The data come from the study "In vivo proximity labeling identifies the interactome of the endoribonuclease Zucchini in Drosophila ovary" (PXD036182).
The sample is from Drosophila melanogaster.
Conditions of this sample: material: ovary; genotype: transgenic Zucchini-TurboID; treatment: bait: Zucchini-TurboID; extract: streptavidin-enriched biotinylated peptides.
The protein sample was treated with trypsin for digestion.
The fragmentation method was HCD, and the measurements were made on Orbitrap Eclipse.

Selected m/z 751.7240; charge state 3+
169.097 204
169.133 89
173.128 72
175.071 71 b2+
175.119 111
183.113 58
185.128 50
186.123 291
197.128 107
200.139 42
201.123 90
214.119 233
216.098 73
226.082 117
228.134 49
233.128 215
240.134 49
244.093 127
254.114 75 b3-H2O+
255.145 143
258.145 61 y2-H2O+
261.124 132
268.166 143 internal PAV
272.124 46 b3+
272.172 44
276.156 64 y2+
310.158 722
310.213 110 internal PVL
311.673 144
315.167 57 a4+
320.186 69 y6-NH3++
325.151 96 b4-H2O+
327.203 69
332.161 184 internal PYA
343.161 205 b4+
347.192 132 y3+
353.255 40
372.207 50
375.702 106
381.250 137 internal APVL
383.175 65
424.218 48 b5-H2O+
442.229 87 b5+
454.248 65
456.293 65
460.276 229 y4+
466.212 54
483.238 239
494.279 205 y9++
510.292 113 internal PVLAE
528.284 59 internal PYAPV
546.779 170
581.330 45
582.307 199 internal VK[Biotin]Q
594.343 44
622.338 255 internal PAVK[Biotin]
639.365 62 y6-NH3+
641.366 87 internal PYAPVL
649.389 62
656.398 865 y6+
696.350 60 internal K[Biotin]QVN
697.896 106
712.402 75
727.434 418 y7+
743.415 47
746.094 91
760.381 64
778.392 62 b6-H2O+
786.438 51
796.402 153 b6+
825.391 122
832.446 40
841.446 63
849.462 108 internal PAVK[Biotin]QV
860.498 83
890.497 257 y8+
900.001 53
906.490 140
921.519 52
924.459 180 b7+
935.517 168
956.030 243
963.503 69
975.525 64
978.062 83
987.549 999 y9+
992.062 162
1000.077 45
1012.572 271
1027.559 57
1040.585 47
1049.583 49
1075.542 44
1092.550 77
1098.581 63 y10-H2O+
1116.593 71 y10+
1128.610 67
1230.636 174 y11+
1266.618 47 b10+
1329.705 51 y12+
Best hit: SSPAVK[Biotin]QVNEPYAPVLAEK - very likely
Elemental formula: C101H161N25O31S
Explained intensity: 49%
Bond coverage: 15 of 18
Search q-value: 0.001
Source protein: LD30122p (Vap33, Q9W4N8)
Order not shown by the fragments: P14-V15, E18-K19